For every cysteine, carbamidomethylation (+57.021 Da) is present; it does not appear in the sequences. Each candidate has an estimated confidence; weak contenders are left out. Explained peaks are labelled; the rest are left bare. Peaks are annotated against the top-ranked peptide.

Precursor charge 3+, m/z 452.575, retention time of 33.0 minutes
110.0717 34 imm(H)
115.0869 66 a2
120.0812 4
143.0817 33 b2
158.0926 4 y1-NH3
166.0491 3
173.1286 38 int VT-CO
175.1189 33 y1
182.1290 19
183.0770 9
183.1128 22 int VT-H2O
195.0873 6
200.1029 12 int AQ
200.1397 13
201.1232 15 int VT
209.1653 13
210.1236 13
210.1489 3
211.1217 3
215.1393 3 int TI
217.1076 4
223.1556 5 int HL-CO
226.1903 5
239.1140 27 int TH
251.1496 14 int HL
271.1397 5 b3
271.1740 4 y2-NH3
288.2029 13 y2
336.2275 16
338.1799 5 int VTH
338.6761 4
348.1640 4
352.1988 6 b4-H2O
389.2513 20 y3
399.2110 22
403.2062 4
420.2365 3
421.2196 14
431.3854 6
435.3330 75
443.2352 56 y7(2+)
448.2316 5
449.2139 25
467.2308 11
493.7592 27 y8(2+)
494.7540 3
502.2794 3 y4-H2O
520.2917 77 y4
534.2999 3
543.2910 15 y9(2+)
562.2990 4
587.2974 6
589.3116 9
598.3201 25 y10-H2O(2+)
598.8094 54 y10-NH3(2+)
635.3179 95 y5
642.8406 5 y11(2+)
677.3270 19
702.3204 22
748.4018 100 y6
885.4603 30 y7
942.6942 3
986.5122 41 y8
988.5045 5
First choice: AAQVTHLDMTIR
Posterior probability: 99%
Modifications: none
Chemical formula: C57H98N18O18S
Calculated mass: 1354.7027 Da
Species: Homo sapiens
Precursor neutral mass: 1354.703 Da
Order not fixed by the main ion series: none

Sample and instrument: Sample origin: Homo sapiens. enzyme=trypsin. Fragmentation type: HCD.